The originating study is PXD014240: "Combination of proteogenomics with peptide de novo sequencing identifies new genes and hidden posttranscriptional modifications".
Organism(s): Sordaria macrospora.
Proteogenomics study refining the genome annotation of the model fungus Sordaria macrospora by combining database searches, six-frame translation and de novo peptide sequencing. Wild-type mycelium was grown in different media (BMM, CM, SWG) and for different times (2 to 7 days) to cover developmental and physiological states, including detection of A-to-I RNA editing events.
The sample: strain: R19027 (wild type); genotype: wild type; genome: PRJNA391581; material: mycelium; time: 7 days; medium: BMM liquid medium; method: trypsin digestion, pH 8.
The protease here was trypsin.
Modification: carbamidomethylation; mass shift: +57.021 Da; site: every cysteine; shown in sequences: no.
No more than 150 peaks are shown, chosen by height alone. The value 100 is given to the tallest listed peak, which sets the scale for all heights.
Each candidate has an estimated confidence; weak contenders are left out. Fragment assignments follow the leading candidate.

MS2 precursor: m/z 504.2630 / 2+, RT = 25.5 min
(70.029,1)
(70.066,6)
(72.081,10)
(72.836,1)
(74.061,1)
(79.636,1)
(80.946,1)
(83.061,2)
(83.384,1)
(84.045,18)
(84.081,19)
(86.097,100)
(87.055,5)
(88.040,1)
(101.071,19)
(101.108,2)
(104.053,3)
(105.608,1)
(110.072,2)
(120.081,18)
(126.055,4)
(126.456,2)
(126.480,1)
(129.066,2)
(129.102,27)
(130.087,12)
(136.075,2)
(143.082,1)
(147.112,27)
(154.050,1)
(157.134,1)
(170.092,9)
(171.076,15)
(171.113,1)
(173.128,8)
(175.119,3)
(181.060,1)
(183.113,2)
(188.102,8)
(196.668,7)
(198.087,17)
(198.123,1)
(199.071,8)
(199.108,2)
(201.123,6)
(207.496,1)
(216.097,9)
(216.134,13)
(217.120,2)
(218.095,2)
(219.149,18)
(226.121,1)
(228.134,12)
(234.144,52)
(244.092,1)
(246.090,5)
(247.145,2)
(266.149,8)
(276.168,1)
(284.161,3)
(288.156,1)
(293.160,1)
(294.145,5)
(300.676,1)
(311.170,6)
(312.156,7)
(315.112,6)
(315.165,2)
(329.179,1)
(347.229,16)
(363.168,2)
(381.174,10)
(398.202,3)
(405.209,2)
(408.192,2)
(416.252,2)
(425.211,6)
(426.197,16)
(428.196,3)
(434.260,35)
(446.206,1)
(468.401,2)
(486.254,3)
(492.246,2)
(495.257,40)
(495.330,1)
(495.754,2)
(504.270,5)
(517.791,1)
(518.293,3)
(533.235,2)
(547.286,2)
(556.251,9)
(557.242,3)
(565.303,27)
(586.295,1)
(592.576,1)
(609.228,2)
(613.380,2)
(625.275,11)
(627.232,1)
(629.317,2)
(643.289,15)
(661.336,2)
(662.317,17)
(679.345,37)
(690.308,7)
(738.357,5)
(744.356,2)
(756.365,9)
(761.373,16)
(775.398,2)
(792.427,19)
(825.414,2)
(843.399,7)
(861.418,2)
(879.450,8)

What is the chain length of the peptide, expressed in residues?
Its length is 9 residues.

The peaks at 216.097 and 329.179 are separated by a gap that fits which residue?
The distance between the peaks is 113.082, which fits the residue mass of leucine or isoleucine (L/I), 113.084.

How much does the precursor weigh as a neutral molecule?
It comes to 1006.511 Da, via (m/z − 1.00728) × 2.

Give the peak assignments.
[(147.112, "y1"), (234.144, "y2"), (347.229, "y3"), (434.260, "y4"), (565.303, "y5"), (679.345, "y6"), (792.427, "y7"), (879.450, "y8"), (216.097, "b2"), (329.179, "b3"), (861.418, "b8"), (129.102, "y1-H2O"), (130.087, "y1-NH3"), (216.134, "y2-H2O"), (217.120, "y2-NH3"), (416.252, "y4-H2O"), (547.286, "y5-H2O"), (661.336, "y6-H2O"), (662.317, "y6-NH3"), (775.398, "y7-NH3"), (198.087, "b2-H2O"), (199.071, "b2-NH3"), (311.170, "b3-H2O"), (312.156, "b3-NH3"), (425.211, "b4-H2O"), (426.197, "b4-NH3"), (556.251, "b5-H2O"), (557.242, "b5-NH3"), (643.289, "b6-H2O"), (756.365, "b7-H2O"), (843.399, "b8-H2O"), (101.071, "a1"), (188.102, "a2"), (495.257, "prec-H2O²⁺"), (173.128, "internal SL-CO"), (183.113, "internal SL-H2O"), (201.123, "internal SL"), (218.095, "internal NM-CO"), (228.134, "internal LN"), (246.090, "internal NM"), (288.156, "internal SLS"), (315.165, "internal SLN"), (446.206, "internal SLNM"), (84.045, "imm(Q-NH3)"), (84.081, "imm(K-NH3)"), (86.097, "imm(L/I)"), (87.055, "imm(N)"), (101.108, "imm(K)"), (104.053, "imm(M)"), (495.754, "prec-H2O²⁺+i")]

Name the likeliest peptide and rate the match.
{"QSLNMSLSK": "99%"}

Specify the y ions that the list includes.
y1, y2, y3, y4, y5, y6, y7 and y8.

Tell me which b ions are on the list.
b2, b3 and b8.